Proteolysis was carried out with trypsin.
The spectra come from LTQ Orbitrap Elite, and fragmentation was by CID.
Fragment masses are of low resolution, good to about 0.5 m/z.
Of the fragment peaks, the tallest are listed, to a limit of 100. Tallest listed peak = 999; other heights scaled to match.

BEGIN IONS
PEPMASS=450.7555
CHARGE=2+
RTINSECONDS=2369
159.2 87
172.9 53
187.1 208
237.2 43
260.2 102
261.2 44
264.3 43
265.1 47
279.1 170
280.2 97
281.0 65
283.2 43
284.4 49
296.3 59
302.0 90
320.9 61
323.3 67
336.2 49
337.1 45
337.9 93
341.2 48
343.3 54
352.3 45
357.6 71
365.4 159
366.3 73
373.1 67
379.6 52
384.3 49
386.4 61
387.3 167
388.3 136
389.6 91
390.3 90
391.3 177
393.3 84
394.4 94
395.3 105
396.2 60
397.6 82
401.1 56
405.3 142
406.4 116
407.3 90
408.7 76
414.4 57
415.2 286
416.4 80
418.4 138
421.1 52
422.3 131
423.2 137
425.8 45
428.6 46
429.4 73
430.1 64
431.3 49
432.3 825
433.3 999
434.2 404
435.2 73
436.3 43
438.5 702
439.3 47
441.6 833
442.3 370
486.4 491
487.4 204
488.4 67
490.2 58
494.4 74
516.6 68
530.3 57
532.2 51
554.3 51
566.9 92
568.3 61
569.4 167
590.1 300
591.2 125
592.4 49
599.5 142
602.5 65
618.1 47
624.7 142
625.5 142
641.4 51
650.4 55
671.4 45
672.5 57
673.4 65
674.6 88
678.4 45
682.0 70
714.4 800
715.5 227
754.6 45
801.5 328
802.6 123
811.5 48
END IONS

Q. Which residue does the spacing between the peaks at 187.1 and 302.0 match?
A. The distance between the peaks is 114.9, which fits the residue mass of aspartate (D), 115.0.

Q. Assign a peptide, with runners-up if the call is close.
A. VSDIPEIK [99%]

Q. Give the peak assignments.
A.
  159.2 a2
  187.1 b2
  260.2 y2
  302.0 b3
  387.3 a4
  415.2 b4
  416.4 b4 M+1
  441.6 prec-H2O++
  486.4 y4
  487.4 y4 M+1
  494.4 b5-H2O
  599.5 y5
  641.4 b6
  714.4 y6
  715.5 y6 M+1
  801.5 y7
  802.6 y7 M+1